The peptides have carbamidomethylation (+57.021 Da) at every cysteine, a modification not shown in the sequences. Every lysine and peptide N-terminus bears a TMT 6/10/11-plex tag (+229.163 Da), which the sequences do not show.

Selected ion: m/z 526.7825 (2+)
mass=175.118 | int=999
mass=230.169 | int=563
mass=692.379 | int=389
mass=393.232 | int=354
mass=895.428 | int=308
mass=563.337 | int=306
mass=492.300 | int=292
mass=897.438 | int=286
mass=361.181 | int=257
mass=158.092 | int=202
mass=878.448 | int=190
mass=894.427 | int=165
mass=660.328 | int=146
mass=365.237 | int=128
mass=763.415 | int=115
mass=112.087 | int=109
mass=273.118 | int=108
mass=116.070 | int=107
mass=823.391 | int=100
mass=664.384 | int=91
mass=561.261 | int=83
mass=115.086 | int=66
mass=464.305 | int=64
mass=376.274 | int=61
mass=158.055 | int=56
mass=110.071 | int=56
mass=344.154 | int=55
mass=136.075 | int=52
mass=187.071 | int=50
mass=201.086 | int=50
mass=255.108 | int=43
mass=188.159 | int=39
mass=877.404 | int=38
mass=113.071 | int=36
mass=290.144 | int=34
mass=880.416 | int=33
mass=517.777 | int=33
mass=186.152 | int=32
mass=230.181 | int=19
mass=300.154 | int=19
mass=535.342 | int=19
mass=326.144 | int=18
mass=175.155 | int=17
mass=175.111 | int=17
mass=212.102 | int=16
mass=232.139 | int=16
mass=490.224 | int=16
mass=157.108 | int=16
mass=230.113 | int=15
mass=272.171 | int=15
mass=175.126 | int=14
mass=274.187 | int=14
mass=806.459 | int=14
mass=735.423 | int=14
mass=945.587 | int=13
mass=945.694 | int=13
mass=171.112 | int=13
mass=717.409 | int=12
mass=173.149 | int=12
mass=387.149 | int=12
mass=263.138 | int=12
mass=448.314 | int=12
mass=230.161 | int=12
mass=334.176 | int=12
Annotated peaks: 175.118: y1 | 290.144: y2 | 361.181: y3 | 490.224: y4 | 561.261: y5 | 660.328: y6 | 393.232: b1 | 492.300: b2 | 563.337: b3 | 692.379: b4 | 763.415: b5 | 878.448: b6 | 157.108: y1-18 | 158.092: y1-17 | 273.118: y2-17 | 344.154: y3-17 | 365.237: a1 | 464.305: a2 | 535.342: a3 | 664.384: a4 | 735.423: a5 | 517.777: parent-18^2+ | 171.112: int VA | 187.071: int AD | 201.086: int AE | 300.154: int VAE | 387.149: int AEAD | 112.087: Imm-R-17 | 136.075: Imm-Y | 230.169: cleaved tag
Proposed sequence: YVAEADR, 99%
Theoretical neutral mass: 1051.5501 Da; Matched intensity: 74%; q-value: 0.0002; Neutral mass: 1051.550 Da; Residues whose order the peaks leave open: none

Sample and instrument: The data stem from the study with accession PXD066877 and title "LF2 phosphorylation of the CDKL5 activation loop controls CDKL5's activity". Sample species: Chlamydomonas reinhardtii. Experimental condition: method: TMT 6-plex, Q Exactive Plus. Enzyme: trypsin. MS2 fragmentation method: HCD.